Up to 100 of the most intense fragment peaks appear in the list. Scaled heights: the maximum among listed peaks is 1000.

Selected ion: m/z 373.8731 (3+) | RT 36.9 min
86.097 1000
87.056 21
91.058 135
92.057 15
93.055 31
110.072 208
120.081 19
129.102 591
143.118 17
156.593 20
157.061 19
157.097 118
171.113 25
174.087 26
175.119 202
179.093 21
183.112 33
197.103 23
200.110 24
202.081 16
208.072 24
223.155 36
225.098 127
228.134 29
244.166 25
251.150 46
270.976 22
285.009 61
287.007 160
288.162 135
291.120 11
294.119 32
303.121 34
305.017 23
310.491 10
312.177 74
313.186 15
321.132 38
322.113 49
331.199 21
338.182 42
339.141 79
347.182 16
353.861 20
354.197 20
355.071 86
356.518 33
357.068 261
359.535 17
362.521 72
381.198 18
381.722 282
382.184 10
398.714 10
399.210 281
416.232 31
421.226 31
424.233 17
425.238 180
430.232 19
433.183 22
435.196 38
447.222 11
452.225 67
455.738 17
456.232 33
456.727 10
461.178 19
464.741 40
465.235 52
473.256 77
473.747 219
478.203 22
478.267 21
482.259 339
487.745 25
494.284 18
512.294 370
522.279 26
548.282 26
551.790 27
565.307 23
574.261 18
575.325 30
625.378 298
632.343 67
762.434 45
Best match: [Carbamyl]-LNSHLLSHR
Match probability: 0.99
Modifications: carbamylation on the N-terminus
Calculated mass: 1118.5945 Da
Precursor mass error: +2.7 ppm
Intensity explained: 69%
Species: Homo sapiens
Observed mass: 1118.597 Da
Residues whose order the peaks leave open: none
Annotated peaks: 86.097 imm L/I | 129.102 a1 | 512.294 y4 | 482.259 y8++ | 625.378 y5 | 381.722 y6++ | 399.210 y3 | 473.747 y8-NH3++ | 110.072 imm H | 175.119 y1 | 425.238 y7++ | 225.098 internal-SH | 157.097 b1 | 339.141 internal-NSH | 312.177 y2 | 452.225 internal-NSHL | 251.150 internal-HL | 762.434 y6 | 338.182 internal-SHL | 321.132 internal-NSH-H2O | 223.155 internal-HL-CO | 416.232 y7-H2O++ | 174.087 internal-NS-CO | 200.110 y3++ | 197.103 internal-SH-CO | 478.203 b4-NH3 | 87.056 imm N | 156.593 y2++ | 494.284 y4-H2O | 381.198 y3-H2O | 202.081 internal-NS | 382.184 y3-NH3

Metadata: organism=Homo sapiens. The proteins were cleaved with trypsin. Precursor fragmentation: HCD.